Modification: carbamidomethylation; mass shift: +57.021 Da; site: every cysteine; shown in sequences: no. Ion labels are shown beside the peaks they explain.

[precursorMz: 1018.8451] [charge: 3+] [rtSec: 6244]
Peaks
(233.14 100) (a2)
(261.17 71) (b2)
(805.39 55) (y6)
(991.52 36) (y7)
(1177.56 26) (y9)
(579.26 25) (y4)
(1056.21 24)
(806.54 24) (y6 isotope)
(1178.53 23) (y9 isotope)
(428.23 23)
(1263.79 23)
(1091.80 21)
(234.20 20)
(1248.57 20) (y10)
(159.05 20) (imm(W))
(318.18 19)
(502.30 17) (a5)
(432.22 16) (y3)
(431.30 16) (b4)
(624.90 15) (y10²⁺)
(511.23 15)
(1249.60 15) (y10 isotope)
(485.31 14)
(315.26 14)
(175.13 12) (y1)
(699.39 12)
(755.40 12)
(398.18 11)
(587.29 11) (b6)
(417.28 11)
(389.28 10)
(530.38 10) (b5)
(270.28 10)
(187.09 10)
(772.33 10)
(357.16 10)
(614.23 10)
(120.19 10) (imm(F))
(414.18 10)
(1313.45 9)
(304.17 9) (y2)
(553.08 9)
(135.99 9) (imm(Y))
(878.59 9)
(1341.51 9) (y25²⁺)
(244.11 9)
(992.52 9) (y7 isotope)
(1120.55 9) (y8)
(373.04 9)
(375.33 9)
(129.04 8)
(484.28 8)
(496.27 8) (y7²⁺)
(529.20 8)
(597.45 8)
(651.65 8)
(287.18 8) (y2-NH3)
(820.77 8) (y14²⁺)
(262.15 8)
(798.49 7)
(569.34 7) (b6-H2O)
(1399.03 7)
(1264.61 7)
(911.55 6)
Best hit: IFLGVGTGEALNEIATGYAGEWPEFKER
Est. probability: 0.99
Mods: none | Molecular formula: C140H208N34O43 | Theoretical neutral mass: 3053.5135 Da | Cleavages seen: 15 of 27 | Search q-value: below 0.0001 | Protein match: F420-dependent glucose-6-phosphate dehydrogenase (fgd, A0QQJ4) | Position in protein: 101-128 | Precursor neutral mass: 3053.513 Da | Residues whose order the peaks leave open: I1-F2, T7-I14, A15-Y18, P23-E24

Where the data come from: Sample source (organism): Mycolicibacterium smegmatis. The sample: material: whole cells; medium: Middlebrook 7H9; time: mid-exponential phase (OD600 0.8); genotype: wild type. Digestion: trypsin. The experiment used Orbitrap Fusion as its mass spectrometer. Fragment tolerance: 0.5 m/z.